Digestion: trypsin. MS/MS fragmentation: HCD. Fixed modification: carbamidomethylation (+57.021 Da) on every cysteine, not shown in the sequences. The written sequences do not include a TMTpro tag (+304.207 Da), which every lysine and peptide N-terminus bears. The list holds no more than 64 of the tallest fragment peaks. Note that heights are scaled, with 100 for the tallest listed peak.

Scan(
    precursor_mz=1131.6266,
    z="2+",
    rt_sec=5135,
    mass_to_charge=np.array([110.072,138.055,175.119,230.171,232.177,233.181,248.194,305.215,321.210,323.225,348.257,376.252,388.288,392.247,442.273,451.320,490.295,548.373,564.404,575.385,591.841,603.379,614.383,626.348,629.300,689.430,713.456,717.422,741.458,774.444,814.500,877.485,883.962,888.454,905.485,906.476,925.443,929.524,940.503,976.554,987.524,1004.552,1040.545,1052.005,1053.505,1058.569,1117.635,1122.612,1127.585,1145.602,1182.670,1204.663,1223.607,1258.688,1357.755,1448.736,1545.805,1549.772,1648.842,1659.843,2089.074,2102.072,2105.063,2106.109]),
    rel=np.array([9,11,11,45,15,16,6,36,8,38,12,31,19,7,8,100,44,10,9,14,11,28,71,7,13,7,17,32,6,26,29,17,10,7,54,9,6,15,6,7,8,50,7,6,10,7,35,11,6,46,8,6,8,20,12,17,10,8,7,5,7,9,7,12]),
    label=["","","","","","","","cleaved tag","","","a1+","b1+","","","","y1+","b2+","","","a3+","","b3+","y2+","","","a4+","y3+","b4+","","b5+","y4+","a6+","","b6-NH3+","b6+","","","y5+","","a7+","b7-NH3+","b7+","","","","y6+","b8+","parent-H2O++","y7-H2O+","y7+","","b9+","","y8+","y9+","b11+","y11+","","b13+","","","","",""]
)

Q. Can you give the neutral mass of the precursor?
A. From (m/z − 1.00728) × 2 we get 2261.239 Da.

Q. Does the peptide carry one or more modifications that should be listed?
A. None to report.

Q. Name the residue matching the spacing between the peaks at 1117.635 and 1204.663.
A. The gap is 87.028, which matches serine (S), residue mass 87.032.

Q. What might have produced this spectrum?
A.
1) ANLNGMVISEDTVYK, 0.90

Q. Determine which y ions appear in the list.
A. y1, y2, y3, y4, y5, y6, y7, y8, y9 and y11.